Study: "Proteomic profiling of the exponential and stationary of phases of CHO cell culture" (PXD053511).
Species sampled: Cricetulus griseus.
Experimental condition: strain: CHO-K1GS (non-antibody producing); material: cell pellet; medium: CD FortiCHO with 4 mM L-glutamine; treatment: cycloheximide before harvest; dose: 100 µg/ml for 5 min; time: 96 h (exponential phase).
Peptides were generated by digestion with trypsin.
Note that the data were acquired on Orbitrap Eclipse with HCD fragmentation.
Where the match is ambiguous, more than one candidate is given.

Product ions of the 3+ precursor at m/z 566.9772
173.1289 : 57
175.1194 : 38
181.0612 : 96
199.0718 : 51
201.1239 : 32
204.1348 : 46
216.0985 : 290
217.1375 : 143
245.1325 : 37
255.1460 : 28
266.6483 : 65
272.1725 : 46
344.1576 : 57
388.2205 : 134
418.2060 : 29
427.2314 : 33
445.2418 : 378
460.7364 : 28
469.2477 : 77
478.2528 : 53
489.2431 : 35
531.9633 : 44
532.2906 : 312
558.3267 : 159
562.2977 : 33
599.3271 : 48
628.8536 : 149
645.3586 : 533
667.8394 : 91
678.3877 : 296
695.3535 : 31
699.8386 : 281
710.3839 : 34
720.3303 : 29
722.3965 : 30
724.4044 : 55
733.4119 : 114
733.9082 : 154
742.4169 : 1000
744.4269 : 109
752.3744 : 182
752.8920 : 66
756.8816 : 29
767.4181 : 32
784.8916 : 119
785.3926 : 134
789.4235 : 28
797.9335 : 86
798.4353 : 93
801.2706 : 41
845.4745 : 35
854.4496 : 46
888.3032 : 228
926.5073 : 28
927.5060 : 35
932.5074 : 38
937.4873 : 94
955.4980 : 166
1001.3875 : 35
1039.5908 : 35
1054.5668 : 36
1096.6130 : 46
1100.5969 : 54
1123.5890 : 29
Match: SQQVRPASTVSLGPSGK, firm, 99%
Mods: none | Chemical formula: C71H123N23O25 | Cleavages seen: 12 of 16 | Measured neutral mass: 1697.910 Da
Matched peaks:
y2	204.1348
y4	388.2205
y5	445.2418
y6	558.3267
y7	645.3586
y8	744.4269
y9	845.4745
y10	932.5074
y12	1100.5969
y13^2	628.8536
y14^2	678.3877
y15^2	742.4169
b2	216.0985
b3	344.1576
b5	599.3271
b7	767.4181
b8	854.4496
b9	955.4980
b9^2	478.2528
b10	1054.5668
y5-18	427.2314
y15-18^2	733.4119
y15-17^2	733.9082
y16-17^2	797.9335
b2-17	199.0718
b9-18	937.4873
b9-18^2	469.2477
b11-18	1123.5890
b11-18^2	562.2977
a9	927.5060
TV-28 internal	173.1289
TV internal	201.1239
y16-17^2 isotope	798.4353